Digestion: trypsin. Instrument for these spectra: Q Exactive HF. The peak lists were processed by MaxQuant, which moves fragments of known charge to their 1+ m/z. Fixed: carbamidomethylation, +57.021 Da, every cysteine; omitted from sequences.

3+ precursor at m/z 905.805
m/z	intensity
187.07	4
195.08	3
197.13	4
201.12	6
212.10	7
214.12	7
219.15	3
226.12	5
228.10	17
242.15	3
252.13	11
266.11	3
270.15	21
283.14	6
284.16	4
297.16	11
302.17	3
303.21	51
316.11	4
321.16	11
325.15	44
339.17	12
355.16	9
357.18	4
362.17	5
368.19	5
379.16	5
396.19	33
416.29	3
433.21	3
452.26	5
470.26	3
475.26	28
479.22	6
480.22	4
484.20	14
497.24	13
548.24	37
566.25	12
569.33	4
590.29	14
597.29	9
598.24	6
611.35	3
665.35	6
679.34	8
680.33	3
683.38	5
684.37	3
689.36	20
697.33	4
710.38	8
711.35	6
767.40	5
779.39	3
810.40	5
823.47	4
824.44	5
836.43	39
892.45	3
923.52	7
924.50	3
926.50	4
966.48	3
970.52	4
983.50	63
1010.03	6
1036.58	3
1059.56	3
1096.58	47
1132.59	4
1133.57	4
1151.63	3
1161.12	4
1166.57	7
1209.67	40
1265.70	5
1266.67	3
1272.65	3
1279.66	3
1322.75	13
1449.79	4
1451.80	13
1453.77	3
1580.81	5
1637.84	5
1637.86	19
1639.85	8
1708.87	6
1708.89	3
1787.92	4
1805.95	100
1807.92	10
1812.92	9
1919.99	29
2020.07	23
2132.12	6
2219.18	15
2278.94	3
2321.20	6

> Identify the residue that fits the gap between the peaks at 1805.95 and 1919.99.
Gap 114.04: asparagine (N), residue mass 114.04.

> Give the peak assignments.
y2 at 303.21; y4 at 475.26; y5 at 590.29; y6 at 689.36; y7 at 836.43; y8 at 983.50; y9 at 1096.58; y10 at 1209.67; y11 at 1322.75; y12 at 1451.80; y14 at 1637.86; y15 at 1708.89; y16 at 1805.95; y17 at 1919.99; y18++ at 1010.03; y20 at 2219.18; b2 at 228.10; b3 at 325.15; b4 at 396.19; b5 at 497.24; y8-NH3 at 966.48; b4-NH3 at 379.16; b5-H2O at 479.22; b5-NH3 at 480.22; b6-H2O at 566.25; b7-H2O at 679.34; b7-NH3 at 680.33; b9-H2O at 892.45; a3 at 297.16; a4 at 368.19; internal GE at 187.07; internal SI at 201.12; internal NP at 212.10; internal VN at 214.12; internal PAG at 226.12; internal PAT-H2O at 252.13; internal PAT at 270.15; internal NPA at 283.14; internal TSI-H2O at 284.16; internal TSI at 302.17; internal GEE at 316.11; internal PAGE at 355.16; internal PATS at 357.18; internal FVD at 362.17; internal PAGEE at 484.20; internal PAGEEI at 597.29

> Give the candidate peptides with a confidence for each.
(+42.01)-ANPATSIVNPAGEEILLFFVDGDKR
Confidence: 99%

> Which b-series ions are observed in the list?
b2, b3, b4 and b5.

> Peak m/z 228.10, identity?
m/z 228.10 is labelled b2, which refers to the first 2 residues (AN), charge 1+.

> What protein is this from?
Fucose-specific lectin (SMACR_08704, A0A8S8ZP26), residues 2 to 26.